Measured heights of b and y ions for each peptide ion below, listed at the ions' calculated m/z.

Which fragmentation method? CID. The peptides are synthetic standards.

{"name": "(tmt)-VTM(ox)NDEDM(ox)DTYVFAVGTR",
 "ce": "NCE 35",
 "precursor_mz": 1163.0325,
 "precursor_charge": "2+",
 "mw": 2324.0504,
 "peaks": {"430.286": [4, "b2"], "432.257": [4, "y4"], "503.294": [12, "y5"], "650.362": [20, "y6"], "691.365": [4, "b4"], "749.430": [8, "y7"], "806.392": [40, "b5"], "912.494": [16, "y8"], "935.434": [12, "b6"], "1013.541": [100, "y9"], "1050.461": [60, "b7"], "1128.568": [12, "y10"], "1275.604": [52, "y11"], "1312.523": [52, "b9"], "1390.631": [12, "y12"], "1519.673": [52, "y13"], "1675.703": [8, "b12"], "1748.743": [8, "y15"], "1822.771": [4, "b13"], "1893.808": [4, "b14"], "1992.877": [8, "b15"], "1996.826": [8, "y17"]}}

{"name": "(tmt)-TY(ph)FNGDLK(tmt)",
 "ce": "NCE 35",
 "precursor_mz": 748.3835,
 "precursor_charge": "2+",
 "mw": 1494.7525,
 "peaks": {"331.218": [6, "b1"], "376.276": [31, "y1"], "489.360": [100, "y2"], "574.248": [4, "b2"], "604.387": [4, "y3"], "661.408": [12, "y4"], "721.316": [10, "b3"], "775.451": [3, "y5"], "835.359": [6, "b4"], "892.380": [3, "b5"], "922.520": [5, "y6"], "1007.407": [45, "b6"], "1120.491": [5, "b7"], "1165.549": [1, "y7"]}}

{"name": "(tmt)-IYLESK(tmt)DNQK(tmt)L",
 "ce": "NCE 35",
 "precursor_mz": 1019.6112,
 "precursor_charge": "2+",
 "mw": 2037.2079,
 "peaks": {"343.254": [11, "b1"], "489.360": [13, "y2"], "506.318": [16, "b2"], "602.377": [2, "y6(2+)"], "617.418": [7, "y3"], "619.402": [15, "b3"], "645.893": [19, "y7(2+)"], "654.384": [11, "b7(2+)"], "710.414": [4, "y8(2+)"], "711.406": [2, "b8(2+)"], "731.461": [91, "y4"], "748.444": [27, "b4"], "766.956": [6, "y9(2+)"], "775.435": [10, "b9(2+)"], "835.476": [5, "b5"], "846.488": [14, "y5"], "848.488": [34, "y10(2+)"], "954.064": [56, "b10(2+)"], "1192.734": [11, "b6"], "1203.746": [9, "y6"], "1290.778": [29, "y7"], "1307.761": [100, "b7"], "1419.821": [17, "y8"], "1421.804": [8, "b8"], "1532.905": [12, "y9"], "1549.863": [9, "b9"], "1695.968": [22, "y10"]}}

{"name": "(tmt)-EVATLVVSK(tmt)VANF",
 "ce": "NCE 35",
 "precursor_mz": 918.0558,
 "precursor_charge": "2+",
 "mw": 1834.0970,
 "peaks": {"359.213": [23, "b1"], "447.766": [4, "y6(2+)"], "458.281": [22, "b2"], "497.300": [2, "y7(2+)"], "529.318": [20, "b3"], "546.834": [3, "y8(2+)"], "603.376": [6, "y9(2+)"], "630.366": [26, "b4"], "653.900": [2, "y10(2+)"], "689.419": [4, "y11(2+)"], "693.442": [44, "b9(2+)"], "738.953": [2, "y12(2+)"], "743.450": [100, "b5"], "778.495": [63, "b11(2+)"], "807.493": [18, "y5"], "842.518": [48, "b6"], "894.525": [33, "y6"], "941.587": [15, "b7"], "993.593": [30, "y7"], "1028.619": [11, "b8"], "1092.661": [17, "y8"], "1205.745": [8, "y9"], "1306.793": [8, "y10"], "1377.830": [7, "y11"], "1385.877": [1, "b9"], "1476.899": [4, "y12"]}}

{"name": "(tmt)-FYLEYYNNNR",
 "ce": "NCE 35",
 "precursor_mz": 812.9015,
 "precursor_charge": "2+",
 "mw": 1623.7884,
 "peaks": {"289.162": [2, "y2"], "377.239": [31, "b1"], "403.205": [2, "y3"], "486.712": [2, "y7(2+)"], "517.248": [6, "y4"], "540.302": [29, "b2"], "624.786": [9, "y9(2+)"], "653.386": [25, "b3"], "680.311": [15, "y5"], "782.429": [100, "b4"], "843.374": [45, "y6"], "945.492": [31, "b5"], "972.417": [38, "y7"], "1085.501": [46, "y8"], "1108.555": [18, "b6"], "1222.598": [9, "b7"], "1248.564": [48, "y9"], "1336.641": [5, "b8"], "1450.684": [12, "b9"]}}

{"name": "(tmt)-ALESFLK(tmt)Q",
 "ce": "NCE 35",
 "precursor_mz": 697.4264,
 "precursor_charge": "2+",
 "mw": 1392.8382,
 "peaks": {"301.207": [14, "b1"], "414.291": [12, "b2"], "504.334": [14, "y2"], "543.334": [27, "b3"], "617.418": [10, "y3"], "624.392": [100, "b7(2+)"], "630.366": [10, "b4"], "764.487": [8, "y4"], "777.434": [10, "b5"], "851.519": [27, "y5"], "890.518": [11, "b6"], "980.561": [14, "y6"], "1093.646": [16, "y7"]}}

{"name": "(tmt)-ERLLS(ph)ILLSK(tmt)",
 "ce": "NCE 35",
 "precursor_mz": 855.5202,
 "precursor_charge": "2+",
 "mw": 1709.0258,
 "peaks": {"359.213": [12, "b1"], "376.276": [62, "y1"], "401.784": [4, "y5(2+)"], "454.744": [7, "b5(2+)"], "463.308": [75, "y2"], "485.283": [9, "y6(2+)"], "511.286": [8, "b6(2+)"], "515.314": [22, "b2"], "541.825": [9, "y7(2+)"], "576.392": [58, "y3"], "598.367": [8, "y8(2+)"], "624.370": [9, "b8(2+)"], "628.398": [35, "b3"], "667.886": [19, "b9(2+)"], "676.417": [24, "y9(2+)"], "689.476": [100, "y4"], "741.482": [60, "b4"], "802.560": [100, "y5"], "908.480": [5, "b5"], "969.558": [34, "y6"], "1021.564": [7, "b6"], "1082.642": [13, "y7"], "1134.649": [38, "b7"], "1195.726": [16, "y8"], "1247.733": [52, "b8"], "1334.765": [12, "b9"], "1351.828": [13, "y9"]}}